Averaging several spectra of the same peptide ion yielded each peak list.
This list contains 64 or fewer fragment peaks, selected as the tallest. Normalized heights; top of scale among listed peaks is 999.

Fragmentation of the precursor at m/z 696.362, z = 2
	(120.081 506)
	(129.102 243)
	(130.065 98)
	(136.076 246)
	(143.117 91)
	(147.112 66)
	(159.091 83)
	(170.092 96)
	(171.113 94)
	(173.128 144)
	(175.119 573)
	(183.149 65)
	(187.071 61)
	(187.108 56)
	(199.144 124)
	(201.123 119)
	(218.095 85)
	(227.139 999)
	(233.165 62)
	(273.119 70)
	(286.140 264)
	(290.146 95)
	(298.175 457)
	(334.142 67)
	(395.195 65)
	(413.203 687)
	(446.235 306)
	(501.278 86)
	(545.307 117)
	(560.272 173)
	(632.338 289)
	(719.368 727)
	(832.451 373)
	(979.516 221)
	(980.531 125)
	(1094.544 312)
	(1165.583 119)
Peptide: (fo)-VVADFLSSVGVDR [0.99]
PTMs: formylation on the N-terminus
Formula: C61H98N16O21
Calculated mass: 1390.7092 Da
Intensity explained: 86%
Bond coverage: 10 of 12
Organism: Escherichia coli
Stretches of unproven order: V1-V2, G10-V11
Peak identities:
120.08,imm. F
143.12,internal VA-CO
171.11,internal VA
173.13,internal LS-CO
175.12,y1+
187.07,internal AD
187.11,internal SV
199.14,a2+
201.12,internal LS
227.14,b2+
273.12,y2-NH3+
286.14,internal VAD
290.15,y2+
298.18,b3+
334.14,internal ADF
395.20,b4-H2O+
413.20,b4+
446.24,y4+
545.31,y5+
560.27,b5+
632.34,y6+
719.37,y7+
832.45,y8+
979.52,y9+
980.53,y9+ iso1
1094.54,y10+
1165.58,y11+

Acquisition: The sample originates from Escherichia coli. Acquired with HCD fragmentation.